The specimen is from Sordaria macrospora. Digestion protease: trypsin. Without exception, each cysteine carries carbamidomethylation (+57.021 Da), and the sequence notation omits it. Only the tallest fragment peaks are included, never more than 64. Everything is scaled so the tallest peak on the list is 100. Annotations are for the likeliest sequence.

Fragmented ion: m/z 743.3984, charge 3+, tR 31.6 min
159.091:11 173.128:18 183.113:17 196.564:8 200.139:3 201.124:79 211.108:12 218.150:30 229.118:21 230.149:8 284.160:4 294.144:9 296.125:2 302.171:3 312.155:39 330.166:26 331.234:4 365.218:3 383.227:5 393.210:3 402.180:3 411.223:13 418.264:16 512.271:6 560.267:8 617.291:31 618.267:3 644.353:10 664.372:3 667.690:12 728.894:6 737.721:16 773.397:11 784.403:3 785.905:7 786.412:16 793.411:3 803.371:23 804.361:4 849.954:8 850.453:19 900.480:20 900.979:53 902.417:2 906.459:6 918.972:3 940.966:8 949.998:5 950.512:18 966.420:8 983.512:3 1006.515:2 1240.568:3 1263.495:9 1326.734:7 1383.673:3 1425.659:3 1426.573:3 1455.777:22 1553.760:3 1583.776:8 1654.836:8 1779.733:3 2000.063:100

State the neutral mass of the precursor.
Result 2227.173 Da; calc: (m/z − 1.00728) × 3.

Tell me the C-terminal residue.
K (lysine).

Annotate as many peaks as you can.
218.150 [y2 +AK] | 331.234 [y3 +L] | 418.264 [y4 +S] | 1326.734 [y13] | 1455.777 [y14 +E] | 785.905 [y15^2+ +D] | 849.954 [y16^2+ +K] | 900.480 [y17^2+ +T] | 2000.063 [y19 +TV] | 229.118 [b2 +EV] | 330.166 [b3 +T] | 773.397 [b7] | 200.139 [y2-18] | 983.512 [y10-17] | 211.108 [b2-18] | 312.155 [b3-18] | 411.223 [b4-18] | 512.271 [b5-18] | 784.403 [b15-17^2+] | 940.966 [b18-17^2+] | 201.124 [a2] | 302.171 [a3] | 737.721 [precursor-17^3+] | 230.149 [int. TK]

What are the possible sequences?
- EVTVTKDEGIRPGTTPESLAK, 99%
Likely interfering peptide: TYHSESVTDNEYWGPNDSK (3+, m/z 743.65): 402.180 [b3] | 560.267 [y5] | 617.291 [y6] | 803.371 [y7] | 1426.573 [b12]